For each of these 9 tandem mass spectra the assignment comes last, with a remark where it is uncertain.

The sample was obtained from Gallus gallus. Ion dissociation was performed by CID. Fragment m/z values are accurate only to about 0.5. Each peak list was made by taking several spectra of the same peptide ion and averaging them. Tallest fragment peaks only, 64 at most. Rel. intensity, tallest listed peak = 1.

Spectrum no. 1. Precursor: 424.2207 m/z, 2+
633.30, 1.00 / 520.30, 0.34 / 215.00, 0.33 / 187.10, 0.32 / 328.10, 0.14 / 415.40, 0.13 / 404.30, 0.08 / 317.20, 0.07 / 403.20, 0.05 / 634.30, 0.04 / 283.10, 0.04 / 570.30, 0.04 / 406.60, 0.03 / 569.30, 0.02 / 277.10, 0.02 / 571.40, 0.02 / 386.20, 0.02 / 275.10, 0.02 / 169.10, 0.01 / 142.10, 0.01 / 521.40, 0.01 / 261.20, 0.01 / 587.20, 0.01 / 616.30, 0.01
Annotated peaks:
520.30: y4
633.30: y5
317.20: y5^2
215.00: b2
328.10: b3
587.20: b5
403.20: y3-18
570.30: b5-17
187.10: a2
415.40: precursor-18^2
521.40: y4 isotope
571.40: b5-17 isotope
634.30: y5 isotope
Call: DVLVC(cam)NK
Certainty: 0.98
Close rivals: none close
Mods: carbamidomethylation on C5
Theoretical neutral mass: 846.4269 Da
Bond coverage: 3 of 6
Order not fixed by the main ion series: D1-V2, V4-C5, N6-K7

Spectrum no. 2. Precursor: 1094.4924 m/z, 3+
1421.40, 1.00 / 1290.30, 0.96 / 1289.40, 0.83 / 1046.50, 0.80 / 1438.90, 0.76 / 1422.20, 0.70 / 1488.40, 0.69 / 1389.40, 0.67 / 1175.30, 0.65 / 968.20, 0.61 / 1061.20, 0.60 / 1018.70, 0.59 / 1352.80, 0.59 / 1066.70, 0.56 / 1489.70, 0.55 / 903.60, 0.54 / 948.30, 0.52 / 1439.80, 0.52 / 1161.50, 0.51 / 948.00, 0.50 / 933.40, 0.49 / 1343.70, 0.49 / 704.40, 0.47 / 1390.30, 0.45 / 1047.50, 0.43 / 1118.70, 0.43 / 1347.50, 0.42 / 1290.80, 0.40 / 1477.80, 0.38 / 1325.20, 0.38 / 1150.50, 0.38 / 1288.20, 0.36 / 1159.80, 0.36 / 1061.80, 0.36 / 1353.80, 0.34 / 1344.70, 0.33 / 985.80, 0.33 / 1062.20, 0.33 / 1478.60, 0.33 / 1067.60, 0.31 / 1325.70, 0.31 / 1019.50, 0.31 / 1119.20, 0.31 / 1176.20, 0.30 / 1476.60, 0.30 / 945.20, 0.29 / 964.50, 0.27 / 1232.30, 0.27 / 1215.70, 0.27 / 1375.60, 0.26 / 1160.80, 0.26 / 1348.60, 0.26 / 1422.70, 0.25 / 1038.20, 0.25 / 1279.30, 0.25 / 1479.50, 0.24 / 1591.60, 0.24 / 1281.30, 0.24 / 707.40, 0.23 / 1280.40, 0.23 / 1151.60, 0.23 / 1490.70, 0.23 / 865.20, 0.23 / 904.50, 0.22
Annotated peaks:
704.40: y6
933.40: y8
1046.50: y9
1161.50: y10
1347.50: y11
1476.60: y12
865.20: y14^2
945.20: y15^2
1038.20: y17^2
1066.70: y18^2
1159.80: y19^2
1288.20: y21^2
1352.80: y22^2
1421.40: y23^2
948.00: y23^3
1477.80: y24^2
1018.70: y25^3
707.40: b6
964.50: b8
1150.50: b9
903.60: b15^2
968.20: b16^2
1061.20: b17^2
1118.70: b18^2
1175.30: b19^2
1232.30: b20^2
1289.40: b21^2
1325.20: b22^2
1389.40: b23^2
1438.90: b24^2
1488.40: b25^2
1279.30: y21-18^2
1375.60: b12-18
1591.60: y13 or y26^2
1047.50: y9 isotope
1151.60: b9 isotope
1348.60: y11 isotope
Call: VEVLHEEQWGSVC(cam)HDEWDINDAQVVC(cam)K
Certainty: 0.99
Close rivals: none close
Mods: carbamidomethylation on C13 and carbamidomethylation on C26
Theoretical neutral mass: 3280.4554 Da
Bond coverage: 21 of 26
Order not fixed by the main ion series: V1-E2, E7-Q8, S11-V12, H14-D15, C26-K27

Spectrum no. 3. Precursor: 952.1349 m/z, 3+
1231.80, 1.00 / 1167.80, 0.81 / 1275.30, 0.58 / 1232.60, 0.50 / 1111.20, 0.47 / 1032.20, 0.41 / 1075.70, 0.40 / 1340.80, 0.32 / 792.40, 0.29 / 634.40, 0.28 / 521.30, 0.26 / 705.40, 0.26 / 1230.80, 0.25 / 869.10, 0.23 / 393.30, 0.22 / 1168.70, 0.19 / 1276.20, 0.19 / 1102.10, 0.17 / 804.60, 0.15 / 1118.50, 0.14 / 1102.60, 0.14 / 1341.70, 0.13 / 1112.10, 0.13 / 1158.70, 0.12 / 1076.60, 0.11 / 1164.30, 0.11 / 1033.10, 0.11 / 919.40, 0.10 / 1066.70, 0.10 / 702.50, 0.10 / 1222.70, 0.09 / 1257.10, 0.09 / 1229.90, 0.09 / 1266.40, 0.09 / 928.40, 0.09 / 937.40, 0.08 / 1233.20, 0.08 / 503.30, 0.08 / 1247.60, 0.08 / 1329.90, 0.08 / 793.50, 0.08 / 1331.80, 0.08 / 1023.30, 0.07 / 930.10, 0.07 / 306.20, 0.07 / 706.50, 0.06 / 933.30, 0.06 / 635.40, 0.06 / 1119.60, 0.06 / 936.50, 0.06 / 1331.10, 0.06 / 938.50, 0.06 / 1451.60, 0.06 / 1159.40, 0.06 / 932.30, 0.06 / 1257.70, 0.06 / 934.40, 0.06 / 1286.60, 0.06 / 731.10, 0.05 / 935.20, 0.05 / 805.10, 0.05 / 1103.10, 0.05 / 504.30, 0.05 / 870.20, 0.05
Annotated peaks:
306.20: y2
393.30: y3
521.30: y4
634.40: y5
705.40: y6
792.40: y7
1118.50: y9
1247.60: y10
1451.60: y12
702.50: b12^2
731.10: b13^2
804.60: b14^2
869.10: b15^2
1032.20: b17^2
1075.70: b18^2
1111.20: b19^2
1167.80: b20^2
1231.80: b21^2
1275.30: b22^2
1340.80: b23^2
503.30: y4-18
937.40: y8-18
1066.70: b18-18^2
1102.10: b19-18^2
1158.70: b20-18^2
1222.70: b21-18^2
1266.40: b22-18^2
1331.80: b23-18^2
635.40: y5 isotope
706.50: y6 isotope
793.50: y7 isotope
1119.60: y9 isotope
Call: RVPSLMDSQLYLGFEYYSAIQSMR
Certainty: 0.90
Close rivals: none close
Mods: none
Theoretical neutral mass: 2853.3830 Da
Bond coverage: 11 of 23
Order not fixed by the main ion series: R1-L12

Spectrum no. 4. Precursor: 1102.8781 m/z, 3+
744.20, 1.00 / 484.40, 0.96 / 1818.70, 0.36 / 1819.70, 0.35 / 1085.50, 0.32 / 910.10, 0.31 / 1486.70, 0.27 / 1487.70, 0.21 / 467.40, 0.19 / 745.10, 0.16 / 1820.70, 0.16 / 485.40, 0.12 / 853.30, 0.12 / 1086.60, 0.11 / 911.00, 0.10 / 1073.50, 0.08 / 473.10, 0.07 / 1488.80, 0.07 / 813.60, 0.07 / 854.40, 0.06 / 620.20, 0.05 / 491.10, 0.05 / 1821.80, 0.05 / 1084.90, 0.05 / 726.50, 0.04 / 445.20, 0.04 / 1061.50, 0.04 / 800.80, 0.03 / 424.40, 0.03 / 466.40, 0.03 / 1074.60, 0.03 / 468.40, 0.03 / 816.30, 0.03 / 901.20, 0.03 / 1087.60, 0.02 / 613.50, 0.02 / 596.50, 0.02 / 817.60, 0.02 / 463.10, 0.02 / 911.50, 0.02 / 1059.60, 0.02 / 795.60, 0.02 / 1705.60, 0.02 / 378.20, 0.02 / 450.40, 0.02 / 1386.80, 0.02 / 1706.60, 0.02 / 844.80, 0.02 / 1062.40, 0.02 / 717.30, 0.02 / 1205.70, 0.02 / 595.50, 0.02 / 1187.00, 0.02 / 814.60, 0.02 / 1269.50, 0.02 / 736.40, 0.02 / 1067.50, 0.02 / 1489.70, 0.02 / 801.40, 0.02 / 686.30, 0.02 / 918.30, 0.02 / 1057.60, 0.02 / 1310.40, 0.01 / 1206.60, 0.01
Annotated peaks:
473.10: y8^2
1073.50: y9
744.20: y13^2
853.30: y15^2
1818.70: y16
910.10: y16^2
813.60: y21^3
484.40: b5
485.40: b5 isotope
1074.60: y9 isotope
Call: Q(pyro)AVDSAAQDIFEDDIFATEAIKPMNKAKEK
Certainty: 0.90
Close rivals: none close
Mods: cyclisation to pyroglutamate on Q1
Theoretical neutral mass: 3305.6126 Da
Bond coverage: 7 of 29
Order not fixed by the main ion series: Q1-S5, A6-D9, I10-D14, F16-A17, T18-I21, P23-K30

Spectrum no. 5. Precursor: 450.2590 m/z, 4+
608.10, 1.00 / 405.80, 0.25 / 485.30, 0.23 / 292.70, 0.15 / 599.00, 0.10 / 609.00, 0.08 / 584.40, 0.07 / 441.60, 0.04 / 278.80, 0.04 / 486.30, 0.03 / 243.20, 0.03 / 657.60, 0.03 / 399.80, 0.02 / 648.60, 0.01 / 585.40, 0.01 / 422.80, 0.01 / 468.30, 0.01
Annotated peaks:
608.10: y11^2
405.80: y11^3
657.60: y12^2
485.30: b4
584.40: b5
292.70: b5^2
599.00: y11-18^2
486.30: b4 isotope
585.40: b5 isotope
Call: KMPQVPTDLLLETGKK
Certainty: 0.60
Close rivals: none close

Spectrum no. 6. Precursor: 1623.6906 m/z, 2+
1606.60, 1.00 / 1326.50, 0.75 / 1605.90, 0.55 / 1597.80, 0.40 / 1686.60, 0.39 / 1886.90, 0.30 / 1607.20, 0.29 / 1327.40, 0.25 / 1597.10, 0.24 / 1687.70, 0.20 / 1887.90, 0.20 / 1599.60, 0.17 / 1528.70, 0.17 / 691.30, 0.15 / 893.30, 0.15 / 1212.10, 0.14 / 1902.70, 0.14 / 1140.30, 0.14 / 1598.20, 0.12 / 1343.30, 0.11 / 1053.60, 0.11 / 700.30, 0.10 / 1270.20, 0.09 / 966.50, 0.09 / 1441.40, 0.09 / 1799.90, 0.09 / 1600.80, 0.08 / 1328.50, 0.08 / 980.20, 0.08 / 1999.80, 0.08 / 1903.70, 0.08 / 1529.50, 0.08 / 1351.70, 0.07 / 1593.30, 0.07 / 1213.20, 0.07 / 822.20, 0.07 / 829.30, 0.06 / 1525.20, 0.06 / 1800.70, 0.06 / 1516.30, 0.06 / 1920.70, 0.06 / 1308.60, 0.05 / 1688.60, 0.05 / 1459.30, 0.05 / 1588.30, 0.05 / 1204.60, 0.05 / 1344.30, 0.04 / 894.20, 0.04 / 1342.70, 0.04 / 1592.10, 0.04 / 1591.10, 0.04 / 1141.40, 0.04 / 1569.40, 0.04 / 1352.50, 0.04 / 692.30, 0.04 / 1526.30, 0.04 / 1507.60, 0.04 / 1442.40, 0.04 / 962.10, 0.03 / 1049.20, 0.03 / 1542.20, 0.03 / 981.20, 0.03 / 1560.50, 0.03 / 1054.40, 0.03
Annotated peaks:
700.30: y5
829.30: y6
966.50: y7
1053.60: y8
1140.30: y9
1326.50: y10
1441.40: y11
1528.70: y12
1599.60: y13
1686.60: y14
1799.90: y15
1886.90: y16
1999.80: y17
1204.60: y21^2
1270.20: y22^2
1351.70: y23^2
1459.30: y25^2
1516.30: y26^2
1560.50: b14
1920.70: b18
1308.60: y10-18
691.30: b6-17
822.20: b7-17
893.30: b8-17
980.20: b9-17
1902.70: b18-18
692.30: b6-17 isotope
894.20: b8-17 isotope
981.20: b9-17 isotope
1054.40: y8 isotope
1141.40: y9 isotope
1327.40: y10 isotope
1442.40: y11 isotope
1529.50: y12 isotope
1687.70: y14 isotope
1887.90: y16 isotope
Call: QSNSQYMASSYLSLSASDWSSHETYTC(cam)R
Certainty: 0.99
Close rivals: none close
Mods: carbamidomethylation on C27
Theoretical neutral mass: 3245.3666 Da
Bond coverage: 18 of 27
Order not fixed by the main ion series: Q1-S2, S4-Q5, A8-Y11, T24-R28

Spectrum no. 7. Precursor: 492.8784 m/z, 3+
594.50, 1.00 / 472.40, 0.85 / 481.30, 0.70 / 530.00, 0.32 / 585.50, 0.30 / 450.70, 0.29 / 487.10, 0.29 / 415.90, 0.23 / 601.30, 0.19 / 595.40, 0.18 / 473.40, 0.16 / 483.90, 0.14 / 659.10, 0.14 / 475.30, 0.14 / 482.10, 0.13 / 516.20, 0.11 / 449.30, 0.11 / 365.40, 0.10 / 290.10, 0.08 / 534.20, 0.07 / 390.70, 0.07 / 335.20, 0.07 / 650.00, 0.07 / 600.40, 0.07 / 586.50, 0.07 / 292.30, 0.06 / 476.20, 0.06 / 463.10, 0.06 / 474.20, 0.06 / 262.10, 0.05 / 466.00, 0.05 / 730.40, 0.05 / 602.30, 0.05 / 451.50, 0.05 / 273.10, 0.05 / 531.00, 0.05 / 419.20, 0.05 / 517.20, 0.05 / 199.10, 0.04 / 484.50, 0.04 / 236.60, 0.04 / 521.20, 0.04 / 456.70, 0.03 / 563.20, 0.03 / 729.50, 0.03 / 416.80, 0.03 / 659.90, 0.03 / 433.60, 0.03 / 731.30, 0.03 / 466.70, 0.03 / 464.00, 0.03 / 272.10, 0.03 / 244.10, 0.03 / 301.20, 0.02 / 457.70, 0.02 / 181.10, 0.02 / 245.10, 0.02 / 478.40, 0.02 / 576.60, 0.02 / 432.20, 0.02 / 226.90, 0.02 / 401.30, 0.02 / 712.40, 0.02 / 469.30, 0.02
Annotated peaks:
335.20: y2
601.30: y4
365.40: y5^2
415.90: y6^2
530.00: y8^2
594.50: y9^2
659.10: y10^2
290.10: b2
419.20: b3
534.20: b4
585.50: y9-18^2
516.20: b4-18
262.10: a2
472.40: y7^2 or y3
487.10: precursor-18^3
517.20: b4-18 isotope
602.30: y4 isotope
Call: C(cam)EEDITKEHC(cam)R
Certainty: 0.99
Close rivals: none close
Mods: carbamidomethylation on C1 and carbamidomethylation on C10
Theoretical neutral mass: 1475.6133 Da
Bond coverage: 8 of 10
Order not fixed by the main ion series: E8-H9, C10-R11

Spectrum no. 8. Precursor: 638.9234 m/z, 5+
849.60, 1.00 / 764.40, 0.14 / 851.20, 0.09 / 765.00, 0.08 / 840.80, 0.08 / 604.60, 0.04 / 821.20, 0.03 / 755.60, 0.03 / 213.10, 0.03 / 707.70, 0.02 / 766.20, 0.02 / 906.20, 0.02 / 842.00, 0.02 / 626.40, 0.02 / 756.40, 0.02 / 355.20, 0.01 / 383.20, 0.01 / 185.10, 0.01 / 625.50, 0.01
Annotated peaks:
707.70: y13^2
764.40: y14^2
821.20: y15^2
849.60: y16^2
906.20: y17^2
604.60: y17^3
840.80: y16-18^2 or y16-17^2
Call: MSLSM(ox)AKHMTFVIGINTNMIQAGLEAHTK
Certainty: 0.35
Close rivals: M(ox)SLSMAKHMTFVIGINTNMIQAGLEAHTK, 0.30; MSLSMAKHM(ox)TFVIGINTNMIQAGLEAHTK, 0.25

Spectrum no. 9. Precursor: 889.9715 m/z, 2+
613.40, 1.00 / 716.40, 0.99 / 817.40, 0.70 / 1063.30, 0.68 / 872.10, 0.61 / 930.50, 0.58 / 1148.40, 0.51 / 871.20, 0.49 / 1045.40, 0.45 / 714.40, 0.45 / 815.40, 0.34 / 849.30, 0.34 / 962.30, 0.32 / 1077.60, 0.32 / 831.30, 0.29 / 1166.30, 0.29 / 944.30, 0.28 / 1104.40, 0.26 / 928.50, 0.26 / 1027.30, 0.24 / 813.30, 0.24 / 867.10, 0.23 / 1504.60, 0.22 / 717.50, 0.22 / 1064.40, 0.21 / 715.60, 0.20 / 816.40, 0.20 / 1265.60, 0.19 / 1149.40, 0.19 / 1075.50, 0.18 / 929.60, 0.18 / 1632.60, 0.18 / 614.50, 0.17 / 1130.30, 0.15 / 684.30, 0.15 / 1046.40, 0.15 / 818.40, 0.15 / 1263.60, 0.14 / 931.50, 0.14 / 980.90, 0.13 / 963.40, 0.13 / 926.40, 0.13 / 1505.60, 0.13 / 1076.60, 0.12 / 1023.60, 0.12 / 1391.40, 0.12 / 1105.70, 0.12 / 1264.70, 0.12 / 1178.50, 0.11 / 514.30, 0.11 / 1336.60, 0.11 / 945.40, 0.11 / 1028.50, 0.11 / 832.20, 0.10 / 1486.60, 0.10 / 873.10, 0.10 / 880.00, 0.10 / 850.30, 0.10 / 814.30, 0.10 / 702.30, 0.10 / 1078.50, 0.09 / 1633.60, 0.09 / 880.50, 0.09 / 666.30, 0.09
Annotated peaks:
613.40: y5
716.40: y6
817.40: y7
930.50: y8
1077.60: y9
1178.50: y10
1265.60: y11
1336.60: y12
514.30: b5
702.30: b7
849.30: b8
962.30: b9
1063.30: b10
1263.60: b12
1504.60: b14
1632.60: b15
684.30: b7-18
831.30: b8-18
944.30: b9-18
1045.40: b10-18
1148.40: b11-18
1486.60: b14-18
614.50: y5 isotope
717.50: y6 isotope
818.40: y7 isotope
832.20: b8-18 isotope
850.30: b8 isotope
931.50: y8 isotope
945.40: b9-18 isotope
963.40: b9 isotope
1046.40: b10-18 isotope
1064.40: b10 isotope
1078.50: y9 isotope
1149.40: b11-18 isotope
1264.70: b12 isotope
1505.60: b14 isotope
1633.60: b15 isotope
Call: TLEVASTFLTCPQIQK
Certainty: 0.99
Close rivals: none close
Mods: none
Theoretical neutral mass: 1777.9284 Da
Bond coverage: 11 of 15
Order not fixed by the main ion series: T1-V4, Q13-I14